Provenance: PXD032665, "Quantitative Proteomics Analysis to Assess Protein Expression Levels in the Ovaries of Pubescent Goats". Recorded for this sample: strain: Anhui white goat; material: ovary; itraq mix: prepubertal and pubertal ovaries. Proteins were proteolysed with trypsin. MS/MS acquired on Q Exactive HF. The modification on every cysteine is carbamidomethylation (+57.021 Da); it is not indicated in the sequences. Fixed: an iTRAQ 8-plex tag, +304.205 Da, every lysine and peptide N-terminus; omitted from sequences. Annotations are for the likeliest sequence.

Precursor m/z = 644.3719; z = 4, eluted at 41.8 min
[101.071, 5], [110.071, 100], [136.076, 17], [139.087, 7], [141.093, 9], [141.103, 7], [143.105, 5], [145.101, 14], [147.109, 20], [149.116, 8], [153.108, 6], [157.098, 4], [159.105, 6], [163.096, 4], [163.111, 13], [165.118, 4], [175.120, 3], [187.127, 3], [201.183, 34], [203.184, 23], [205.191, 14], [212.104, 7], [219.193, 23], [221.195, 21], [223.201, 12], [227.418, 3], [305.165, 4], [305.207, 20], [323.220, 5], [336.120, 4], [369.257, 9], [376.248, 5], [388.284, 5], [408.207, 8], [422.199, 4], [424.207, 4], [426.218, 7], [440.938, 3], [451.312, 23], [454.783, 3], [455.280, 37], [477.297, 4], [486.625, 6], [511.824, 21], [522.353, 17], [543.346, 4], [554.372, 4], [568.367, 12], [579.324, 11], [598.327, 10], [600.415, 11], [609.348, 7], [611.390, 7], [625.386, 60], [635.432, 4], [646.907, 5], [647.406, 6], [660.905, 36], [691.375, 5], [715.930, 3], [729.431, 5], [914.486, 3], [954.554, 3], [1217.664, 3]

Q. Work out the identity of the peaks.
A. y1 +K 451.312, y2 +A 522.353, y3 +L 635.432, y6 +DGF 954.554, b1++ +K 369.257, b3++ +GD 455.280, b4++ +L 511.824, b5++ +L 568.367, b6++ +N 625.386, b7++ +A 660.905, b8++ +H 729.431, b8+++ 486.625, b10+++ +YD 579.324, b11+++ +G 598.327, internal YDG 336.120, imm. H 110.071, imm. Y 136.076

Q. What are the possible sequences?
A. KGDLLNAHYDGFLAK
Certainty: confident, 99%
Also possible: none close

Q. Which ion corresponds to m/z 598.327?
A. Peak at m/z 598.327, assigned b11+++: the first 11 residues (KGDLLNAHYDG), charge 3+.